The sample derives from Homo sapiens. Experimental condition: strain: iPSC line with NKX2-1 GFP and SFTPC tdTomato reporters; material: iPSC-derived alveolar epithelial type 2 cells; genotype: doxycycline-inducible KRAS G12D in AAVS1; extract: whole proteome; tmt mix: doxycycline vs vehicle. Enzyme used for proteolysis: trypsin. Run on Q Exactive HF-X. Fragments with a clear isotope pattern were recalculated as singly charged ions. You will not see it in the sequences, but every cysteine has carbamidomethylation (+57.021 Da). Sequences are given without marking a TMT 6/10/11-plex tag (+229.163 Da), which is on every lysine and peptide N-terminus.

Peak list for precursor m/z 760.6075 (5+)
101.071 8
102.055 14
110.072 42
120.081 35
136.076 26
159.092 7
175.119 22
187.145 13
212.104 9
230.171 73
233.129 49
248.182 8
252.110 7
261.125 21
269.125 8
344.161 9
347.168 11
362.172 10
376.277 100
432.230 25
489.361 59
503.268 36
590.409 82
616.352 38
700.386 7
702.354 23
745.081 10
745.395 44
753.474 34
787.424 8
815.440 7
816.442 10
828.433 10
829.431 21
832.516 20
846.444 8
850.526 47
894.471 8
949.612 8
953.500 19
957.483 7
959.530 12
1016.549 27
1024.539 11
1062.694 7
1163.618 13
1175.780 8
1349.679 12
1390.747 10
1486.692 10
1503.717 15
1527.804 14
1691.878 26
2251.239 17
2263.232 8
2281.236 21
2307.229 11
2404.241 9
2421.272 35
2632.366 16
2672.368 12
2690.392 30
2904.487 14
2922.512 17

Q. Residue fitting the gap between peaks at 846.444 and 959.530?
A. The match is leucine or isoleucine (L/I): gap 113.086, residue mass 113.084.

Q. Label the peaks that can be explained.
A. 376.277 [y_1 +K], 489.361 [y_2 +L], 590.409 [y_3 +T], 753.474 [y_4 +Y], 850.526 [y_5 +P], 432.230 [b_2 +SD], 503.268 [b_3 +A], 616.352 [b_4 +L], 745.395 [b_5 +E], 846.444 [b_6 +T], 959.530 [b_7 +L], 1016.549 [b_8 +G], 1163.618 [b_9 +F], 1390.747 [b_11 +LN], 1527.804 [b_12 +H], 2307.229 [b_16], 2421.272 [b_17 +N], 2632.366 [b_19 +PN], 832.516 [y_5-18], 828.433 [b_6-18], 2404.241 [b_17-17], 2672.368 [b_20-17], 212.104 [int(NP)], 233.129 [int(PY-28)], 252.110 [int(NH)], 261.125 [int(PY)], 269.125 [int(PNG)], 344.161 [int(PYT-18)], 362.172 [int(PYT)], 101.071 [imm(Q)], 102.055 [imm(E)], 110.072 [imm(H)], 120.081 [imm(F)], 136.076 [imm(Y)], 230.171 [intact tag]

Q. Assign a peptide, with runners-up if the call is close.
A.
1) SDALETLGFLNHYQMKNPNGPYPYTLK 99%

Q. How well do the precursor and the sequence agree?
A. Error -1.3 ppm vs. calculated m/z 760.6085.

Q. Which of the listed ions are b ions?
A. b2, b3, b4, b5, b6, b7, b8, b9, b11, b12, b16, b17 and b19.